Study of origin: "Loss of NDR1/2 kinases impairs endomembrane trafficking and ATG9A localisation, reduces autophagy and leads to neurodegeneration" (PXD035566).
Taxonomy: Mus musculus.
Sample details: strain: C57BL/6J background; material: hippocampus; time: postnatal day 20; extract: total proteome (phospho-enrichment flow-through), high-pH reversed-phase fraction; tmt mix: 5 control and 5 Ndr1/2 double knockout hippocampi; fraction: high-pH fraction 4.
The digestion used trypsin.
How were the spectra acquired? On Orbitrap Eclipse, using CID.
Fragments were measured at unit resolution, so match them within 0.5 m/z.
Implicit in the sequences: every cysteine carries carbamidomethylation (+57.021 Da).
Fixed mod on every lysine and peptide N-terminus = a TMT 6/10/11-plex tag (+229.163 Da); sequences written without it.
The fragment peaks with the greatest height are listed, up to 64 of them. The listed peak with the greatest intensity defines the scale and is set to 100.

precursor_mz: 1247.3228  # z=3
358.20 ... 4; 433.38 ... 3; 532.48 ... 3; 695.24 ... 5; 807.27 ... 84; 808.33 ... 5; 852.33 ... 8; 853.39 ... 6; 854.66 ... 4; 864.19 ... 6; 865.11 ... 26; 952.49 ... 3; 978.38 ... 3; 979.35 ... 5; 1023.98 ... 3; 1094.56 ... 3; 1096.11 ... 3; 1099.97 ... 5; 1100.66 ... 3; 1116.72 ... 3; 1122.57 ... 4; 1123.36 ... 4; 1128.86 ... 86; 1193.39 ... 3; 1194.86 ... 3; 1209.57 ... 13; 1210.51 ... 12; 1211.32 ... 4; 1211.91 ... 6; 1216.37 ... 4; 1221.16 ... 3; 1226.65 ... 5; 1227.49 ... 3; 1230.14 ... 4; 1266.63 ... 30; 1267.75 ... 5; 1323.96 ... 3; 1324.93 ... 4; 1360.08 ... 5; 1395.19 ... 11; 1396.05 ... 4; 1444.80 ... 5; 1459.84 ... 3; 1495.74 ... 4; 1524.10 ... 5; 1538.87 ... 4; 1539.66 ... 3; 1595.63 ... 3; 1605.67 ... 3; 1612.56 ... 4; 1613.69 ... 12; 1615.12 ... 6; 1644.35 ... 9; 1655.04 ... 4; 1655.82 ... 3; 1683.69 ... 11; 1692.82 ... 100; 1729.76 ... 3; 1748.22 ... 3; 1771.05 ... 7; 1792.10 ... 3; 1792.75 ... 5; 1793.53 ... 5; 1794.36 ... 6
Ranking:
#1 QPPLSTVAADGYILELDDGSGGQFREVYVGK, 99%
PTMs: only the fixed ones
Calculated mass: 3738.9511 Da
Mass error: -1.2 ppm
Backbone bonds with an ion: 7 of 30
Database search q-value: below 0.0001
Species: Mus musculus
Observed mass: 3738.947 Da
Order taken from the database: Q1-V7, Y12-E15, L16-D18, G19-Q23, F24-K31
Peak labels:
358.20 ... 4 unassigned; 433.38 ... 3 unassigned; 532.48 ... 3 unassigned; 695.24 ... 5 unassigned; 807.27 ... 84 y13^2; 808.33 ... 5 unassigned; 852.33 ... 8 unassigned; 853.39 ... 6 unassigned; 854.66 ... 4 unassigned; 864.19 ... 6 unassigned; 865.11 ... 26 unassigned; 952.49 ... 3 b7; 978.38 ... 3 y16^2; 979.35 ... 5 unassigned; 1023.98 ... 3 unassigned; 1094.56 ... 3 b9; 1096.11 ... 3 unassigned; 1099.97 ... 5 unassigned; 1100.66 ... 3 unassigned; 1116.72 ... 3 unassigned; 1122.57 ... 4 unassigned; 1123.36 ... 4 unassigned; 1128.86 ... 86 unassigned; 1193.39 ... 3 unassigned; 1194.86 ... 3 unassigned; 1209.57 ... 13 b10; 1210.51 ... 12 b10 isotope; 1211.32 ... 4 unassigned; 1211.91 ... 6 unassigned; 1216.37 ... 4 unassigned; 1221.16 ... 3 unassigned; 1226.65 ... 5 y8; 1227.49 ... 3 y8 isotope; 1230.14 ... 4 unassigned; 1266.63 ... 30 b11; 1267.75 ... 5 b11 isotope; 1323.96 ... 3 unassigned; 1324.93 ... 4 unassigned; 1360.08 ... 5 unassigned; 1395.19 ... 11 y24^2; 1396.05 ... 4 unassigned; 1444.80 ... 5 unassigned; 1459.84 ... 3 unassigned; 1495.74 ... 4 unassigned; 1524.10 ... 5 unassigned; 1538.87 ... 4 unassigned; 1539.66 ... 3 unassigned; 1595.63 ... 3 unassigned; 1605.67 ... 3 unassigned; 1612.56 ... 4 unassigned; 1613.69 ... 12 unassigned; 1615.12 ... 6 unassigned; 1644.35 ... 9 unassigned; 1655.04 ... 4 unassigned; 1655.82 ... 3 unassigned; 1683.69 ... 11 y30-NH3^2; 1692.82 ... 100 unassigned; 1729.76 ... 3 unassigned; 1748.22 ... 3 unassigned; 1771.05 ... 7 unassigned; 1792.10 ... 3 unassigned; 1792.75 ... 5 unassigned; 1793.53 ... 5 unassigned; 1794.36 ... 6 unassigned